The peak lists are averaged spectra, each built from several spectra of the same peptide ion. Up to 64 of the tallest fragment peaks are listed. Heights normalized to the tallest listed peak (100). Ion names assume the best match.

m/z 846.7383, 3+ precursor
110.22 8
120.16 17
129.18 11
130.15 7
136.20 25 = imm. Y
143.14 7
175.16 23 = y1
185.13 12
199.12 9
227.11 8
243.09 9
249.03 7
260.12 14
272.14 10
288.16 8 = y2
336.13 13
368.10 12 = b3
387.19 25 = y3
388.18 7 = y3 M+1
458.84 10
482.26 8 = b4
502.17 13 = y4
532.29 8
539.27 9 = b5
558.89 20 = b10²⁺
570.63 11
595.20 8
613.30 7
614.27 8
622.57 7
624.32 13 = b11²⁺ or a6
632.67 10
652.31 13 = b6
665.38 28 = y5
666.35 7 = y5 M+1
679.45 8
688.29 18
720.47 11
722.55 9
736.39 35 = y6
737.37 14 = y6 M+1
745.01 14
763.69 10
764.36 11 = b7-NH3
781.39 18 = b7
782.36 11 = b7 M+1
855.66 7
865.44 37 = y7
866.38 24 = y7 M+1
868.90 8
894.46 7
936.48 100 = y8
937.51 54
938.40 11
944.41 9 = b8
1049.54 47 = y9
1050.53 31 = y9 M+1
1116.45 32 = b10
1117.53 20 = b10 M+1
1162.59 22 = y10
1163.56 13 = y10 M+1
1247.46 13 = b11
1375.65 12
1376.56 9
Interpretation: MVHNGIEYGDMQ(+0.98)LIAEAYDVLR [99%]
Modifications: deamidation on Q12
Theoretical neutral mass: 2537.1930 Da
Matched intensity: 63%
Order taken from the database: M1-H3, G9-D10

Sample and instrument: Sample organism: Zea mays. Fragmentation technique: HCD. MS2 resolution: low (0.5 m/z tolerance).